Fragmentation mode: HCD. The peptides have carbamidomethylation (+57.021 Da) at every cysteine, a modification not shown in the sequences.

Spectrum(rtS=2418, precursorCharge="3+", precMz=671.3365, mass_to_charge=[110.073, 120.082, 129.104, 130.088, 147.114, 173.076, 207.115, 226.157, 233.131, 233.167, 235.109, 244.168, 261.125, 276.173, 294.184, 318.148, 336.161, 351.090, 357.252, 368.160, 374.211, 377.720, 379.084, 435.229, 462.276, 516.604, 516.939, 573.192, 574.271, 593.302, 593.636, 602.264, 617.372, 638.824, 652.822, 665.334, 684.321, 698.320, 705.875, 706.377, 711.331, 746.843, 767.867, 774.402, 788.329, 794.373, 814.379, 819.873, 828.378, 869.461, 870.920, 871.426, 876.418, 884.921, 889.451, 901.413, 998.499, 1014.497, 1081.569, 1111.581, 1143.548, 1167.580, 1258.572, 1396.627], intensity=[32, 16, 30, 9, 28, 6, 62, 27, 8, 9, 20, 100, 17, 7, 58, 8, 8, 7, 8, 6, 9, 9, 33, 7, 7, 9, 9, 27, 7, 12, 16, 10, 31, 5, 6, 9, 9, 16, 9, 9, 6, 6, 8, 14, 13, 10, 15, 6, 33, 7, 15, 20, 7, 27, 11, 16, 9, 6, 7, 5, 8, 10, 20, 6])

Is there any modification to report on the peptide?
No, none.

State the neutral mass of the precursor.
First m/z − 1.00728, then × 3: 2010.988 Da.

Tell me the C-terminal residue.
K = lysine.

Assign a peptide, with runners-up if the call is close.
SFTEHGELLEDHPYIPK
Probability: 0.99

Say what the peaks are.
110.073 is Imm-H, 120.082 is Imm-F, 129.104 is y1-H2O+, 130.088 is y1-NH3+, 147.114 is y1+, 207.115 is a2+, 226.157 is y2-H2O+, 233.131 is int. PY-CO, 235.109 is b2+, 244.168 is y2+, 261.125 is int. PY, 318.148 is b3-H2O+, 336.161 is b3+, 357.252 is y3+, 368.160 is int. TEH, 374.211 is int. PYI, 377.720 is y6++, 435.229 is y7++, 574.271 is a5+, 593.302 is y15+++, 593.636 is y15+++ iso1, 602.264 is b5+, 617.372 is y5+, 665.334 is parent-H2O+++, 698.320 is b12++, 705.875 is y12++, 706.377 is y12++ iso1, 746.843 is b13++, 774.402 is y13++, 788.329 is b7+, 828.378 is b14++, 869.461 is y7+, 884.921 is b15++, 889.451 is y15++, 901.413 is b8+, 998.499 is y8+, 1014.497 is b9+, 1111.581 is y9+, 1143.548 is b10+, 1258.572 is b11+